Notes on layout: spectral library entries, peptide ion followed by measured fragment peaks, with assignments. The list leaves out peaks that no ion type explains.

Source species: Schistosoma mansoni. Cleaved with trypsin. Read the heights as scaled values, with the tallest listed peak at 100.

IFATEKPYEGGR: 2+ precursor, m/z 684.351
(102.055,10) [E immonium]
(120.081,51) [F immonium]
(136.076,34) [Y immonium]
(145.097,5) [int AT-CO]
(155.081,9) [int AT-H2O]
(173.092,8) [int AT]
(175.119,41) [y1]
(219.113,6) [int FA]
(233.164,36) [a2]
(240.133,15) [int EK-H2O]
(258.144,8) [int EK]
(261.159,29) [b2]
(289.162,16) [y3]
(661.292,7) [y6-NH3]
(678.320,100) [y6]
(806.416,28) [y7]
(935.459,18) [y8]
(1036.499,21) [y9]
(1107.543,38) [y10]
How sure: confident, 99%

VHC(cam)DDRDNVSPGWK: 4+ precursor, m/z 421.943
(129.103,29) [y1-H2O]
(130.086,10) [y1-NH3]
(147.113,17) [y1]
(155.081,12) [int PG]
(159.092,62) [W immonium]
(209.140,11) [a2]
(216.114,4) [int GW-CO]
(237.135,59) [b2]
(244.109,6) [int GW]
(244.138,5) [y4²⁺]
(316.167,6) [y2-NH3]
(333.193,18) [y2]
(341.161,16) [int PGW]
(390.214,27) [y3]
(397.164,3) [b3]
(469.255,3) [y4-H2O]
(487.267,100) [y4]
(501.207,6) [int DRDN]
(574.300,7) [y5]
(898.346,5) [b7]
(1012.392,71) [b8]
How sure: confident, 99%

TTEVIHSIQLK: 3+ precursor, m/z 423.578
(101.071,19) [Q immonium]
(102.055,11) [E immonium]
(110.072,62) [H immonium]
(129.102,64) [y1-H2O]
(130.086,100) [y1-NH3]
(147.113,65) [y1]
(173.129,12) [int SI-CO]
(175.108,37) [a2]
(183.113,10) [int SI-H2O]
(185.092,11) [b2-H2O]
(201.124,29) [int SI]
(203.103,27) [b2]
(211.108,3) [int EV-H2O]
(213.088,4) [int TE-H2O]
(225.099,8) [int HS]
(229.118,13) [int EV]
(231.097,37) [int TE]
(242.150,7) [int IQ]
(251.150,10) [int IH]
(260.197,15) [y2]
(320.172,3) [int IHS-H2O]
(329.182,12) [int SIQ]
(330.166,11) [int TEV]
(338.183,10) [int IHS]
(350.220,4) [int VIH]
(370.245,6) [y3-H2O]
(371.229,10) [y3-NH3]
(388.257,9) [y3]
(419.760,3) [y7²⁺]
(466.241,16) [int HSIQ]
(501.339,12) [y4]
(588.372,56) [y5]
(707.422,12) [y6-H2O]
(725.430,89) [y6]
(838.515,24) [y7]
How sure: confident, 99%

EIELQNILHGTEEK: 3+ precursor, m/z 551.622
(129.102,52) [y1-H2O]
(130.086,17) [y1-NH3]
(147.113,21) [y1]
(215.139,100) [a2]
(225.124,38) [b2-H2O]
(243.134,15) [b2]
(258.145,34) [y2-H2O]
(276.155,19) [y2]
(354.167,13) [b3-H2O]
(356.192,14) [int LQN]
(387.187,12) [y3-H2O]
(506.247,11) [y4]
(545.256,5) [y5-H2O]
(563.267,61) [y5]
(682.315,8) [y6-H2O]
(700.327,69) [y6]
(813.412,62) [y7]
(926.496,16) [y8]
(1040.538,31) [y9]
(1151.573,5) [y10-NH3]
How sure: confident, 99%

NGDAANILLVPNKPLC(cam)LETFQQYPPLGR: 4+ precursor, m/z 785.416
(227.175,4) [int IL]
(228.134,2) [int NI]
(232.141,6) [y2]
(257.124,5) [int QQ]
(276.134,3) [int FQ]
(287.099,5) [b3]
(340.198,8) [int PNK]
(341.219,3) [int NIL]
(358.137,3) [b4]
(370.208,3) [int AANI]
(412.147,2) [b5-NH3]
(442.277,19) [y4]
(522.302,5) [y5-NH3]
(526.190,5) [b6-NH3]
(539.330,100) [y5]
(543.218,4) [b6]
(550.335,2) [int PNKPL]
(613.302,5) [int PLC(cam)LE]
(639.273,11) [b7-NH3]
(656.299,12) [b7]
(702.393,42) [y6]
(710.362,5) [int PNKPLC(cam)]
(752.357,10) [b8-NH3]
(769.384,9) [b8]
(813.427,8) [y7-NH3]
(830.451,23) [y7]
(865.442,8) [b9-NH3]
(882.470,9) [b9]
(941.483,7) [y8-NH3]
(958.512,14) [y8]
(964.505,3) [b10-NH3]
(981.535,3) [b10]
(1105.572,7) [y9]
(1206.621,6) [y10]
(1818.906,7) [y15]
How sure: confident, 99%